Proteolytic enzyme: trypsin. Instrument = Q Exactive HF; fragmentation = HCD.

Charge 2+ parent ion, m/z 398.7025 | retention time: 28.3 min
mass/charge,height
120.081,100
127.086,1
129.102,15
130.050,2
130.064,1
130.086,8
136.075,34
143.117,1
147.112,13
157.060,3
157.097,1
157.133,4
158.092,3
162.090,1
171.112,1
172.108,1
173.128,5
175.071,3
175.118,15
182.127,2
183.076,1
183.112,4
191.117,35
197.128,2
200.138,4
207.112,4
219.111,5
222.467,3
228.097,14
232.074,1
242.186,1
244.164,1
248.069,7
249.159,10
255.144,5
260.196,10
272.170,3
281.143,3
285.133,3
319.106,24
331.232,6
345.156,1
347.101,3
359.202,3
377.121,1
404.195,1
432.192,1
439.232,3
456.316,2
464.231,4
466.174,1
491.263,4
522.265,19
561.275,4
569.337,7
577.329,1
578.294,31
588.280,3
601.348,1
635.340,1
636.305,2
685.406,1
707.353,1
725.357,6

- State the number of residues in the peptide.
  Length: 7 residues.

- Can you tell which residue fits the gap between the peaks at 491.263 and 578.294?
  Taking the difference yields 87.031, in agreement with serine (S), residue mass 87.032.

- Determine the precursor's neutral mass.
  The expression (m/z − 1.00728) × 2 evaluates to 795.390 Da.

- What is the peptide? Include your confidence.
  #1 AFSC(cam)ALK, probability 99%

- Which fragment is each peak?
  120.081 immonium F, 129.102 y1-18, 130.086 y1-17, 147.112 y1, 191.117 a2, 219.111 b2, 232.074 internal-C(cam)A, 242.186 y2-18, 248.069 internal-SC(cam), 260.196 y2, 319.106 internal-SC(cam)A, 331.232 y3, 345.156 internal-C(cam)AL, 432.192 internal-SC(cam)AL, 466.174 b4, 491.263 y4, 578.294 y5, 707.353 y6-18, 725.357 y6

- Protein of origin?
  WD repeat and HMG-box DNA-binding protein 1 (Wdhd1, P59328), residues 57 to 63.

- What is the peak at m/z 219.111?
  Peak m/z 219.111 -> b2: the first 2 residues (AF), charge 1+.

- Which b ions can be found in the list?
  b2 and b4.

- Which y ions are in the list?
  y1, y2, y3, y4, y5 and y6.